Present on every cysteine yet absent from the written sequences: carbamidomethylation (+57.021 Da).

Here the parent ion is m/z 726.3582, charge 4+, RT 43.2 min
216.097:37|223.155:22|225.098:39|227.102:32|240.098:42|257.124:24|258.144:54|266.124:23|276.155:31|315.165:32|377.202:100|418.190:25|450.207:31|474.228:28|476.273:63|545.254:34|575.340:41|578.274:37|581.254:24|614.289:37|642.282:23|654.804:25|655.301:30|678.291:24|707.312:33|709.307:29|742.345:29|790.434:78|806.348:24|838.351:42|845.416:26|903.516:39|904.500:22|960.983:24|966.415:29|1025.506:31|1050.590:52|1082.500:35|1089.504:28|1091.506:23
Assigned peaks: 276.16 y2 +EK, 377.20 y3 +T, 476.27 y4 +V, 575.34 y5 +V, 790.43 y7 +SQ, 903.52 y8 +I, 1050.59 y9 +F, 227.10 b4(2+), 581.25 b5 +Q, 709.31 b7 +GA, 838.35 b8 +E, 966.42 b9 +Q, 258.14 y2-H2O, 1091.51 b19-NH3(2+), 216.10 internal SQ, 225.10 internal SH, 257.12 internal QQ, 266.12 internal HQ, 315.17 internal SQV, 450.21 internal PSHQ
Peptide: MPSHQGAEQQQQQHHVFISQVVTEK via the M+1 peak
Match probability: 0.90
PTMs: none
Explained intensity: 59%
Backbone bonds with an ion: 12 of 24
Organism: Homo sapiens
Measured neutral mass: 2901.404 Da (M+1 peak)
Order taken from the database: M1-H4, G6-A7, Q10-V16, S19-Q20, E24-K25

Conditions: The sample originates from Homo sapiens. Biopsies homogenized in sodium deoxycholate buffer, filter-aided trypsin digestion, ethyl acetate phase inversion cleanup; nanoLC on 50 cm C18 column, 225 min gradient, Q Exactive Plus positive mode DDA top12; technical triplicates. Experimental condition: material: colon mucosa biopsy; clinical group: rheumatoid arthritis, gastrointestinal healthy; method: label-free LC-MS/MS, Q Exactive Plus, positive DDA. Enzyme: trypsin. The method of fragmentation was HCD.